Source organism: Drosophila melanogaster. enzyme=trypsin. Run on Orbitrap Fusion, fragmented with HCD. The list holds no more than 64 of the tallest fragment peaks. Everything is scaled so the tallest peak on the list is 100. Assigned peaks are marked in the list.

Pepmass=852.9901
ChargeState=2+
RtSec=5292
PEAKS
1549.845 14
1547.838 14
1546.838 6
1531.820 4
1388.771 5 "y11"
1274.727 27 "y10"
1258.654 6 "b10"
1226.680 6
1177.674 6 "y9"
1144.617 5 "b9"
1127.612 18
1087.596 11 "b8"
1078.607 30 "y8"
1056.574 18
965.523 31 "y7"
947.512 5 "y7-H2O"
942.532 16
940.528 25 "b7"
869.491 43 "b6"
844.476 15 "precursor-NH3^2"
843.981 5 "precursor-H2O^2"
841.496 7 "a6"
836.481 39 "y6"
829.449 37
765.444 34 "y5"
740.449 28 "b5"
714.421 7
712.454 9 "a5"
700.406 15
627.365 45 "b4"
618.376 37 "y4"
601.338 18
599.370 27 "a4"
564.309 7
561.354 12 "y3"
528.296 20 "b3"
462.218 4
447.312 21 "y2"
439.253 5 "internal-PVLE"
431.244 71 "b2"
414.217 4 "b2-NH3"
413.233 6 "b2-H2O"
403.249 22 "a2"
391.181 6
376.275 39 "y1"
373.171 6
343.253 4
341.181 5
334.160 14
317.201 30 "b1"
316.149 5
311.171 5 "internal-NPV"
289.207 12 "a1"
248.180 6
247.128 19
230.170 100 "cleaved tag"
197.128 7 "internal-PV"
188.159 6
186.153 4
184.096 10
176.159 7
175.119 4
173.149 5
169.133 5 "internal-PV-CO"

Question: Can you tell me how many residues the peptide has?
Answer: 12 residues in total.

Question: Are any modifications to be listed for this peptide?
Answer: Yes: a TMT 6/10/11-plex tag on the N-terminus and a TMT 6/10/11-plex tag on K12.

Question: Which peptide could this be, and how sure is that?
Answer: [TMT6plex]-SNPVLEAFGNAK[TMT6plex] (very high, 99%)

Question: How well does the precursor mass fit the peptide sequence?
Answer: By calculation the m/z is 852.9879, which means an error of +2.6 ppm.

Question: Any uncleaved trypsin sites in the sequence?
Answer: None were missed.

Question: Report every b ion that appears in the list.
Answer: b1, b2, b3, b4, b5, b6, b7, b8, b9 and b10.

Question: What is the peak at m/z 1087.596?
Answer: The signal at m/z 1087.596 is annotated b8: the first 8 residues (SNPVLEAF), charge 1+.